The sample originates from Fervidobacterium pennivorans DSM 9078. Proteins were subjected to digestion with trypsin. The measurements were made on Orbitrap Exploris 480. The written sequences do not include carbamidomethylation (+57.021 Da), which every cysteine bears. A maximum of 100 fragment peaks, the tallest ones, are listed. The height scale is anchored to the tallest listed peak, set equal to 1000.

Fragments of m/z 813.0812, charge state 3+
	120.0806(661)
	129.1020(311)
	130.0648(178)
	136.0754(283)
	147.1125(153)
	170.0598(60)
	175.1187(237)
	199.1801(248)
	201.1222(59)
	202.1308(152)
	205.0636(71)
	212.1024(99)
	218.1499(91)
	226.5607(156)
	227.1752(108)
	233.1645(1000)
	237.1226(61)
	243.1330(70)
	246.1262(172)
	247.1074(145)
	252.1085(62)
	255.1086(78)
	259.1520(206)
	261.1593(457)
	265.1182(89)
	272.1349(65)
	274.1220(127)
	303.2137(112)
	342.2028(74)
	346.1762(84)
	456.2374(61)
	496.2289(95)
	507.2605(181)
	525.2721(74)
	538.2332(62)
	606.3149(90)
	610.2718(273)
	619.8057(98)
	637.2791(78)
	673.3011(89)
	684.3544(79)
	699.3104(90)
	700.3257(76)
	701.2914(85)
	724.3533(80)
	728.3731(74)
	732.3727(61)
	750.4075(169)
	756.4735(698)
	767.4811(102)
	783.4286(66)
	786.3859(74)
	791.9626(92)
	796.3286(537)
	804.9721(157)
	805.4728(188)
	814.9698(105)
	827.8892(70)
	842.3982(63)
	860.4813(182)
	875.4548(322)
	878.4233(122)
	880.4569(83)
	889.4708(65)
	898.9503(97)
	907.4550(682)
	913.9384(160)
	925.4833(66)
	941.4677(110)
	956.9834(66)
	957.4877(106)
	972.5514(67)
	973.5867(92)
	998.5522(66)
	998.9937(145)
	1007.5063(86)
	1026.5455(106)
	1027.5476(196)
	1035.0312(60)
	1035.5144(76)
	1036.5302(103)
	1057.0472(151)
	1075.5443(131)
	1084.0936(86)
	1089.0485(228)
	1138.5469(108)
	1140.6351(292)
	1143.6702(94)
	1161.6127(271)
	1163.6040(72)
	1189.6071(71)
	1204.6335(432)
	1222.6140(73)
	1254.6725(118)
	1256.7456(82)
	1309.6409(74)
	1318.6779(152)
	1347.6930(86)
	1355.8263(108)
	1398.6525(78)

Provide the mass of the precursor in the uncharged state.
Mass (neutral) 2436.222 Da, computed as (m/z − 1.00728) × 3.

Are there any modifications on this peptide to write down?
Yes, this peptide has oxidation on M16.

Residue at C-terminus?
The residue is arginine (R).

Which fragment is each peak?
175.12 -> y1; 303.21 -> y2; 880.46 -> y7; 1204.63 -> y11; 1318.68 -> y12; 728.37 -> y13^2; 907.46 -> y16^2; 956.98 -> y17^2; 1007.51 -> y18^2; 1089.05 -> y19^2; 261.16 -> b2; 525.27 -> b4; 972.55 -> y9-CH4SO; 1140.64 -> y11-CH4SO; 1254.67 -> y12-CH4SO; 875.45 -> y16-CH4SO^2; 898.95 -> y16-NH3^2; 998.99 -> y18-NH3^2; 1057.05 -> y19-CH4SO^2; 507.26 -> b4-H2O; 233.16 -> a2; 496.23 -> PNFH internal; 610.27 -> PNFHN internal; 120.08 -> immonium F; 136.08 -> immonium Y; 957.49 -> y17^2 M+1

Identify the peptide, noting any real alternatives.
FIYTVPNFHNPAGVTM(ox)SLEKR
Confidence in the match: high

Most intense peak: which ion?
m/z 233.1645 = a2; the first 2 residues (FI), charge 1+, minus CO.

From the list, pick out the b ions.
b2 and b4.